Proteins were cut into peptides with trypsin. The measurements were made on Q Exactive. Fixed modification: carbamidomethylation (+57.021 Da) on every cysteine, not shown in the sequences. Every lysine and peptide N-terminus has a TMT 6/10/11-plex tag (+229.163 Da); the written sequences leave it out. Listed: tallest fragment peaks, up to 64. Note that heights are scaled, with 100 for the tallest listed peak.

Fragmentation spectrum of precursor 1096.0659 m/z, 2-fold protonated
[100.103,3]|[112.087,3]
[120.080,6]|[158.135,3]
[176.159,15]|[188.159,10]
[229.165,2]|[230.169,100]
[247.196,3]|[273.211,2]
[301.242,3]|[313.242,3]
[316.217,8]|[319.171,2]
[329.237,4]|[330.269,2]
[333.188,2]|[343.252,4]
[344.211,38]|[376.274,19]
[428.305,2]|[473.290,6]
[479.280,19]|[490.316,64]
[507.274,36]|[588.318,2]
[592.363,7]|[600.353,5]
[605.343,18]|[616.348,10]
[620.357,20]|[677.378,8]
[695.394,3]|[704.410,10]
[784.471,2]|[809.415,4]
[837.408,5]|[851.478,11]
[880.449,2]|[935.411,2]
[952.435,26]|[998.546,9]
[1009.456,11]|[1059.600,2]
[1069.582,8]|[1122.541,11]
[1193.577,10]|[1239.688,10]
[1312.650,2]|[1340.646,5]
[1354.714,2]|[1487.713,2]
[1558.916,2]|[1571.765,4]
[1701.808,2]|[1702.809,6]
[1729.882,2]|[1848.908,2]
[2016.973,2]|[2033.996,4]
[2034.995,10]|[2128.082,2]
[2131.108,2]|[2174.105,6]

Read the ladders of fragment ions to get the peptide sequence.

For the precursor at m/z 1096.0659 in charge state 2+, the neutral mass is 2190.117 Da.

y ions in order from the C-terminus, measured from water plus a proton (19.018):
y1 376.274: +357.256 = K(+229.16)
y2 490.316: +114.042 = N
y3 605.343: +115.027 = D
y4 704.410: +99.067 = V
y5 851.478: +147.068 = F
y6 998.546: +147.068 = F
y7 1069.582: +71.036 = A
y9 1239.688: +170.106 = perhaps A + V, or G + L/I (order unknown)
y10 1354.714: +115.026 = D
y12 1571.765: +217.051 = perhaps C(+57.02) + G (order unknown)
MH+ minus the last y ion: 619.36 = a stretch that the mass alone does not identify

b series, N-terminal residue first, counted from a proton (1.007):
b1 344.211: +343.204 = N with the terminal +229.16
b2 507.274: +163.063 = Y
b3 620.357: +113.083 = L/I
b4 677.378: +57.021 = G
b5 837.408: +160.030 = C(+57.02)
b6 952.435: +115.027 = D
b7 1009.456: +57.021 = G
b8 1122.541: +113.085 = L/I
b9 1193.577: +71.036 = A
b10 1340.646: +147.069 = F
b11 1487.713: +147.067 = F
b13 1701.808: +214.095 = perhaps D + V (order unknown)
Between the last b ion and the whole peptide (MH+ - H2O): 471.31 = perhaps K(+229.16) + N (order unknown)

The spectrum is assigned to NYLGCDGLAFFVDNK, calculated mass 2190.119 Da. Caveat: nothing in these steps tells L from I.

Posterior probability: 99%
Fragment matches:
ion	m/z
y1+	376.274
y2+	490.316
y3+	605.343
y4+	704.410
y5+	851.478
y6+	998.546
y7+	1069.582
y9+	1239.688
y10+	1354.714
y12+	1571.765
b1+	344.211
b2+	507.274
b3+	620.357
b4+	677.378
b5+	837.408
b6+	952.435
b7+	1009.456
b8+	1122.541
b9+	1193.577
b10+	1340.646
b11+	1487.713
b13+	1701.808
y2-NH3+	473.290
y3-NH3+	588.318
b6-NH3+	935.411
a1+	316.217
a2+	479.280
a3+	592.363
a5+	809.415
a10+	1312.650
immonium F	120.080
whole tag	230.169